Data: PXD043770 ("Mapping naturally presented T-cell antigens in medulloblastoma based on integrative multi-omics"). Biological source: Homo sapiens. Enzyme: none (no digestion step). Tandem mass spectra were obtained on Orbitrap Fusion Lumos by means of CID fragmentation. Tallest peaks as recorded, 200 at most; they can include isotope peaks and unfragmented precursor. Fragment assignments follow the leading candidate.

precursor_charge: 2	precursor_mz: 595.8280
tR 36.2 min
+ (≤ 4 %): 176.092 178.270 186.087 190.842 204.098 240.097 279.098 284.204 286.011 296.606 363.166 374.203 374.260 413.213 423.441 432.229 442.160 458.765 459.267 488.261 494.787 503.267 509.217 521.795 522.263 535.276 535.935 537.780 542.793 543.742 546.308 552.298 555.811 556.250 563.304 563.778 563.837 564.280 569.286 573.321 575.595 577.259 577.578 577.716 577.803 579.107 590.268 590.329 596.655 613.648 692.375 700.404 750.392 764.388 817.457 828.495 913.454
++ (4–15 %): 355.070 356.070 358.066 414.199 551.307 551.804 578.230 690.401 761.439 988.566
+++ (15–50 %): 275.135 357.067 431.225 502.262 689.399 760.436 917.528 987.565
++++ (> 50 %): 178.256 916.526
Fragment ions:
- y2 +NA, 204.098
- y3 +A, 275.135
- y4 +V, 374.203
- y5 +G, 431.225
- y6 +A, 502.262
- y8 +VV, 700.404
- y9 +K, 828.495
- b3 +AYQ, 363.166
- b5 +KV, 590.329
- b6 +V, 689.399
- b7 +A, 760.436
- b8 +G, 817.457
- b9 +V, 916.526
- b9++, 458.765
- b10 +A, 987.565
- b11++ +N, 551.307
- y2-H2O, 186.087
- y5-NH3, 414.199
- b11-NH3++, 542.793
- y5 isotope, 432.229
- b9++ isotope, 459.267
- y6 isotope, 503.267
- b11++ isotope, 551.804
- b6 isotope, 690.401
- b7 isotope, 761.439
- b9 isotope, 917.528
- b10 isotope, 988.566
Best match: AYQKVVAGVANA
Confidence in the match: confident
Calculated mass: 1189.6455 Da; Precursor error: -3.4 ppm; Explained intensity: 59%; Precursor neutral mass: 1189.641 Da; Stretches of unproven order: A1-Q3